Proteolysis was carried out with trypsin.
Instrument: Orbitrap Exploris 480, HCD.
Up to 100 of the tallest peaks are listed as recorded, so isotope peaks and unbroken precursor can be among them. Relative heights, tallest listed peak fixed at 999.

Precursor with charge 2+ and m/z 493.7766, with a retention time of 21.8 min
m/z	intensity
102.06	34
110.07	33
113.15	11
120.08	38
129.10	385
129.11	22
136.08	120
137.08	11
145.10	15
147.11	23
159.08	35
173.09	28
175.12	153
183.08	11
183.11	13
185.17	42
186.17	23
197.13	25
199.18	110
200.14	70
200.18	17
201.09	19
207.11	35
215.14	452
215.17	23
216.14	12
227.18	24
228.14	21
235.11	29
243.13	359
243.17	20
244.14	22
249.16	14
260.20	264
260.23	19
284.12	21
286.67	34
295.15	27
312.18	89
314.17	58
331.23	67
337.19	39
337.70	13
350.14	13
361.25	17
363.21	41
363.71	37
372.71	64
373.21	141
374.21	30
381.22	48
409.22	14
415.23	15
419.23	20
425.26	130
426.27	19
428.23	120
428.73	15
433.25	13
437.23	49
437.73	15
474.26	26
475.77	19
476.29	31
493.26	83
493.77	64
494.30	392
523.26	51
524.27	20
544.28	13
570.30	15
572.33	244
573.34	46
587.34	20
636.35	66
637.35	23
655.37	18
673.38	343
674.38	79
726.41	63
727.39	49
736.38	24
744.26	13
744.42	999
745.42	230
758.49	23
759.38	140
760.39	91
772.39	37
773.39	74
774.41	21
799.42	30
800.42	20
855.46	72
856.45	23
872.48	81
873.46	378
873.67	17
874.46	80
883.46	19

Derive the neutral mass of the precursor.
Multiplying (m/z − 1.00728) by 2 gives a neutral mass of 985.539 Da.

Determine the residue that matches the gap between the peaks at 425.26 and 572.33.
Measured gap 147.07 versus residue mass 147.07: a match to phenylalanine (F).

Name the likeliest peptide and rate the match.
1) LEATFLHR: 99%

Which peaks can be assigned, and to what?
[(102.06, "immonium E"), (110.07, "immonium H"), (120.08, "immonium F"), (129.11, "immonium R"), (145.10, "int(AT-CO)"), (173.09, "int(AT)"), (175.12, "y1"), (183.08, "int(EA-H2O)"), (201.09, "int(EA)"), (215.14, "a2"), (216.14, "a2 M+1"), (243.13, "b2"), (244.14, "b2 M+1"), (286.67, "y4²⁺"), (295.15, "y2-NH3"), (312.18, "y2"), (314.17, "b3"), (337.19, "y5²⁺"), (337.70, "y5²⁺ M+1"), (372.71, "y6²⁺"), (425.26, "y3"), (426.27, "y3 M+1"), (428.23, "y7-H2O²⁺"), (428.73, "y7-H2O²⁺ M+1"), (433.25, "int(ATFL)"), (437.23, "y7²⁺"), (437.73, "y7²⁺ M+1"), (493.77, "p²⁺"), (544.28, "b5-H2O"), (572.33, "y4"), (573.34, "y4 M+1"), (655.37, "y5-H2O"), (673.38, "y5"), (674.38, "y5 M+1"), (726.41, "y6-H2O"), (727.39, "y6-NH3"), (744.42, "y6"), (745.42, "y6 M+1"), (855.46, "y7-H2O"), (873.46, "y7"), (874.46, "y7 M+1")]

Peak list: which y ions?
y1, y2, y3, y4, y5, y6 and y7.

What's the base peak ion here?
m/z 744.42 is due to y6, that is, the last 6 residues (ATFLHR), charge 1+.

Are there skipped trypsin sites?
It has none.

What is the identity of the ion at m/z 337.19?
The peak at m/z 337.19 is y5²⁺: the last 5 residues (TFLHR), charge 2+.